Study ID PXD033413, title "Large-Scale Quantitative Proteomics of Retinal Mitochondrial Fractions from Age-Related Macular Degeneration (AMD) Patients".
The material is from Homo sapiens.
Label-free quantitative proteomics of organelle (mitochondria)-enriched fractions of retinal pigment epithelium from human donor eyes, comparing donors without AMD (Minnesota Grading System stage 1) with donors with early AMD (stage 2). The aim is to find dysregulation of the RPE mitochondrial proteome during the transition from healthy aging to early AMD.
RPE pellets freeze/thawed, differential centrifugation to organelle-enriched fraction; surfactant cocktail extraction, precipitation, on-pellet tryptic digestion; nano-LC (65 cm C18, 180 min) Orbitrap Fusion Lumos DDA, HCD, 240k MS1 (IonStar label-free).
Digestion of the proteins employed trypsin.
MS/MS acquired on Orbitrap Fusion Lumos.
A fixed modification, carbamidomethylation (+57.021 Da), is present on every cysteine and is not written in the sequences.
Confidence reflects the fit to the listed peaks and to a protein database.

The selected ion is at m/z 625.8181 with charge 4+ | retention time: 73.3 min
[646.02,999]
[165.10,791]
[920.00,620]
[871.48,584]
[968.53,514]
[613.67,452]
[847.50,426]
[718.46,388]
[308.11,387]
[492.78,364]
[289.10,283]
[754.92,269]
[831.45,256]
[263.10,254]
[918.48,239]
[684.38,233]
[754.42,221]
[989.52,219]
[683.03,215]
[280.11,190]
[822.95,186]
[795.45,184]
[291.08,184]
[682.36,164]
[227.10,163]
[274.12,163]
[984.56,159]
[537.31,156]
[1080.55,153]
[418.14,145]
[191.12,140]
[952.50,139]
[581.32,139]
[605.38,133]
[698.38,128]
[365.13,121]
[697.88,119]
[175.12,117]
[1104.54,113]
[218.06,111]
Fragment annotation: 175.12 = y1 +R; 605.38 = y5; 718.46 = y6 +L; 847.50 = y7 +E; 984.56 = y8 +H; 492.78 = y8^2+; 697.88 = y12^2+; 754.42 = y13^2+ +L; 822.95 = y14^2+ +H; 871.48 = y15^2+ +P; 581.32 = y15^3+; 920.00 = y16^2+ +P; 613.67 = y16^3+; 968.53 = y17^2+ +P; 646.02 = y17^3+; 308.11 = b2 +FC; 365.13 = b3 +G; 280.11 = a2; 218.06 = internal CG; 227.10 = internal EP; 289.10 = internal CGA; 418.14 = internal CGAE; 698.38 = y12^2+ 13C; 754.92 = y13^2+ 13C
First choice: FCGAEPPPHLVSSHHELAVLFR (confidence 99%)
Monoisotopic mass: 2499.2481 Da
Precursor mass error: -1.9 ppm
Share of listed intensity explained: 67%
Bond coverage: 13 of 21
Protein: Membrane frizzled-related protein (MFRP, Q9BY79)
Protein positions: 376-397
Observed mass: 2499.243 Da
Stretches of unproven order: F1-C2, A4-E5, V11-H14, A18-F21